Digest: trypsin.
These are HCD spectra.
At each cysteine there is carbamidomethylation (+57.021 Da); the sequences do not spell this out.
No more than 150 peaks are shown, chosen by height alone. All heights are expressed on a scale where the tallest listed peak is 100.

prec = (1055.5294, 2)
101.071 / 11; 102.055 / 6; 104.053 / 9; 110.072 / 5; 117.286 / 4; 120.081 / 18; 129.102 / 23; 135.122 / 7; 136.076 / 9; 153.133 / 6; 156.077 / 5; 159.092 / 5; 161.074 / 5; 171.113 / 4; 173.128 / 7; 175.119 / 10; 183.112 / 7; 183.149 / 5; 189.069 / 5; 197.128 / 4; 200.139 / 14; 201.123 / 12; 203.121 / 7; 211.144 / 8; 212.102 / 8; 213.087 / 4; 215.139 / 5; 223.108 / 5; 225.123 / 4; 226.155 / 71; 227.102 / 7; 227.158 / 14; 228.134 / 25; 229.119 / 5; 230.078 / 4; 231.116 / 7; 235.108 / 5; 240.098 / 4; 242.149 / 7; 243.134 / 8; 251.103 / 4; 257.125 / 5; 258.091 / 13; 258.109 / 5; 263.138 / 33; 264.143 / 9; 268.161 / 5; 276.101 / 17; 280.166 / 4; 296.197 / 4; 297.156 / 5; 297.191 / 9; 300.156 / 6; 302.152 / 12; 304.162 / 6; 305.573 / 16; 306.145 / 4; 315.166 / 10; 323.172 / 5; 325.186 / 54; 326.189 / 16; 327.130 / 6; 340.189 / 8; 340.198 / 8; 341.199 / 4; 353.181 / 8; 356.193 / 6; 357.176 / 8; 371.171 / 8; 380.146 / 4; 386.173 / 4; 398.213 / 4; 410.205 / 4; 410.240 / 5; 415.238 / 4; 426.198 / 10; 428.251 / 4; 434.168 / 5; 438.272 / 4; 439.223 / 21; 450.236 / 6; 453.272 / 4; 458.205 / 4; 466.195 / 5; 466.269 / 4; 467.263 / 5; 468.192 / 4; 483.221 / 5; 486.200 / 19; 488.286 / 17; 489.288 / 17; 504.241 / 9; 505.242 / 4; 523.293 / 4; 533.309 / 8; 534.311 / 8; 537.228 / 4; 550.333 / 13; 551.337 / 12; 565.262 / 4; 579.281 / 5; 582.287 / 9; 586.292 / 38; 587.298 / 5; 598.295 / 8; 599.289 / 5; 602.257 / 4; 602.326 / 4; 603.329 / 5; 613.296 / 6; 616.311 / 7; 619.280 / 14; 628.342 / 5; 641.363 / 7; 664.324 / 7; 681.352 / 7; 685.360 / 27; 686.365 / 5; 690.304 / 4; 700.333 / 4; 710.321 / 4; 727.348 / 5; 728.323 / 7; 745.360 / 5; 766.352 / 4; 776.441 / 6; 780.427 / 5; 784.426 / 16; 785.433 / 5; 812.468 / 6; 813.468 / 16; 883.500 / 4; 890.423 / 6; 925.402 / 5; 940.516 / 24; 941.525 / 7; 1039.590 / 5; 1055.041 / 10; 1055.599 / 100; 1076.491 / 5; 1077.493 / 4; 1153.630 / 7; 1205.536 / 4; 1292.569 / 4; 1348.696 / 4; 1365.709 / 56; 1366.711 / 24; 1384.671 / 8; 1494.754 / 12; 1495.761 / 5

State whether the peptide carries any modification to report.
Yes, list a heavy SILAC label on K20.

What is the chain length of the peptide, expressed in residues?
Peptide length = 20 residues.

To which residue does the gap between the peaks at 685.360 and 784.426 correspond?
The peaks are 99.066 apart, matching valine (V) with residue mass 99.068.

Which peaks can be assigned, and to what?
y1 +K(+6.02) at 153.133, y2 +D at 268.161, y4 +GN at 439.223, y5 +F at 586.292, y6 +V at 685.360, y7 +V at 784.426, y8 +V at 883.500, y9 +G at 940.516, y10 +V at 1039.590, y11 +N at 1153.630, y13 +PD at 1365.709, y14 +E at 1494.754, b2 +GM at 189.069, b3 +S at 276.101, b6 +LNL at 616.311, b7 +E at 745.360, y1-H2O at 135.122, b3-H2O at 258.091, b4-H2O at 371.171, b5-NH3 at 486.200, b6-H2O at 598.295, b6-NH3 at 599.289, b7-H2O at 727.348, b7-NH3 at 728.323, a2 at 161.074, internal SLN-H2O at 297.156, internal SLN at 315.166, internal PDN at 327.130, internal LEP at 340.189, internal NLE at 357.176, internal PDNV at 426.198, internal SLNL at 428.251, internal FGND at 434.168, internal PDNVG at 483.221, internal PDNVGV at 582.287, Imm-E at 102.055, Imm-M at 104.053, Imm-F at 120.081, y5 isotope at 587.298, y6 isotope at 686.365, y7 isotope at 785.433, y9 isotope at 941.525, y13 isotope at 1366.711, y14 isotope at 1495.761

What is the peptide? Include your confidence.
GMSLNLEPDNVGVVVFGNDK(+6.02) [0.99]

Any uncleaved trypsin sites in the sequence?
Zero missed sites.